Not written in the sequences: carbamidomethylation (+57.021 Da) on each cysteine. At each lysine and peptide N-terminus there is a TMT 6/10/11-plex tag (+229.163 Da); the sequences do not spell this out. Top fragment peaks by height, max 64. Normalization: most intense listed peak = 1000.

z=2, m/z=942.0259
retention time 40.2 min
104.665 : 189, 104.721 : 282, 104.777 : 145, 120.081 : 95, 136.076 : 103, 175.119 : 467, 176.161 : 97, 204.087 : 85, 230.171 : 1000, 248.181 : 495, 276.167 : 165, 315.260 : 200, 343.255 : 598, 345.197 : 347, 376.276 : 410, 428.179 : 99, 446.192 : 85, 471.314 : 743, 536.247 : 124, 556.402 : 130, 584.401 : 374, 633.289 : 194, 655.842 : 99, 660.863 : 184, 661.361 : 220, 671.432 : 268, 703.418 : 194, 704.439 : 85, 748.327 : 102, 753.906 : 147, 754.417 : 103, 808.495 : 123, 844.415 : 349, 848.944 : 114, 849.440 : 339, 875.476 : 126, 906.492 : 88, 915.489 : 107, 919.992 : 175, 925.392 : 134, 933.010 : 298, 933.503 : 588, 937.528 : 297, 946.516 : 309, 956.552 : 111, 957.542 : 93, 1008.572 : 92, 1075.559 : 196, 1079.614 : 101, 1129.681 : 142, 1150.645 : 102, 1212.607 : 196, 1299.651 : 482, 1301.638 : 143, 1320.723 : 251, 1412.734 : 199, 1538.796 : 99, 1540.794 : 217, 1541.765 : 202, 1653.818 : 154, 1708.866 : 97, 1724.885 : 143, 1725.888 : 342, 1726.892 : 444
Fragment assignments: 175.119 (y1 +R), 875.476 (y8), 946.516 (y9 +A), 1075.559 (y10 +E), 1299.651 (y12 +SH), 1412.734 (y13 +I), 1540.794 (y14 +Q), 343.255 (b1 +L), 471.314 (b2 +Q), 584.401 (b3 +I), 671.432 (b4 +S), 808.495 (b5 +H), 937.528 (b6 +E), 1008.572 (b7 +A), 1079.614 (b8 +A), 1150.645 (b9 +A), 655.842 (b10++ +C), 753.906 (b12-H2O++), 315.260 (a1), 556.402 (a3), 933.010 (precursor-H2O++), 933.503 (precursor-NH3++), 230.171 (tag ion)
Possible identities:
#1 LQISHEAAACITALR 99%
Elemental formula: C78[13C]4H140N23[15N]O24S
Calculated monoisotopic mass: 1882.0298 Da
Mass error: +4.0 ppm
Matched intensity: 49%
Bond coverage: 11 of 14
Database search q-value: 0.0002
Protein match: ATP-dependent RNA helicase A (Dhx9, A0A8I6ABZ7)
Protein's organism: Rattus norvegicus
Precursor neutral mass: 1882.037 Da

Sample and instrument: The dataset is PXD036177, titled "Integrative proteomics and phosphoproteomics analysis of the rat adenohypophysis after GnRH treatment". The biological material was derived from Rattus norvegicus. The sample: material: adenohypophysis; multiplexed conditions: negative control and GnRH (gonadorelin) treated. Protein cleavage by trypsin. Spectra were acquired by HCD fragmentation; the instrument was Q Exactive HF.